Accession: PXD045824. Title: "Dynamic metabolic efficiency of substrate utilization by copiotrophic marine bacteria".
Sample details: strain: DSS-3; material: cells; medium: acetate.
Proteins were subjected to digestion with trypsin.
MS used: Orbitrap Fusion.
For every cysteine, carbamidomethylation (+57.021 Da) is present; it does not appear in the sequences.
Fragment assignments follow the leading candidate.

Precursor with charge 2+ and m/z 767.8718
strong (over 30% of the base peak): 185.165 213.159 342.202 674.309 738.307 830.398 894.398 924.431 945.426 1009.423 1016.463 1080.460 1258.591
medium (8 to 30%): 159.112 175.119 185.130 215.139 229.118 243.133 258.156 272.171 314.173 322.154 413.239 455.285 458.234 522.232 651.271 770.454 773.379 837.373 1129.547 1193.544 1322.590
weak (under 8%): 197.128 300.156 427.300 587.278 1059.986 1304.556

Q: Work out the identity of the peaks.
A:
y1: 175.119
y2: 322.154
y4: 522.232
y5: 651.271
y6: 738.307
y7: 837.373
y8: 894.398
y9: 1009.423
y10: 1080.460
y11: 1193.544
y12: 1322.590
b2: 213.159
b3: 342.202
b4: 455.285
y2-CH4SO: 258.156
y4-CH4SO: 458.234
y5-CH4SO: 587.278
y6-CH4SO: 674.309
y7-CH4SO: 773.379
y8-CH4SO: 830.398
y9-CH4SO: 945.426
y10-CH4SO: 1016.463
y11-CH4SO: 1129.547
y12-CH4SO: 1258.591
a2: 185.165
internal LA: 185.130
internal EL-CO: 215.139
internal VE: 229.118
internal EL: 243.133
internal LAD: 300.156
internal ELA: 314.173
internal VELA: 413.239

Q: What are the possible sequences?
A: IVELADGVSEAEM[Oxidation]R
Reliability: almost certain

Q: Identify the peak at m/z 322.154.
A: It is y2 at m/z 322.154: the last 2 residues (MR), charge 1+.

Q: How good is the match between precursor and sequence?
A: The mass error is -3.5 ppm, as the calculated m/z is 767.8745.

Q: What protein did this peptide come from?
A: 3-oxoadipate CoA-succinyl transferase, beta subunit (dxnH, Q5LNX0, Ruegeria pomeroyi), residues 186 to 199.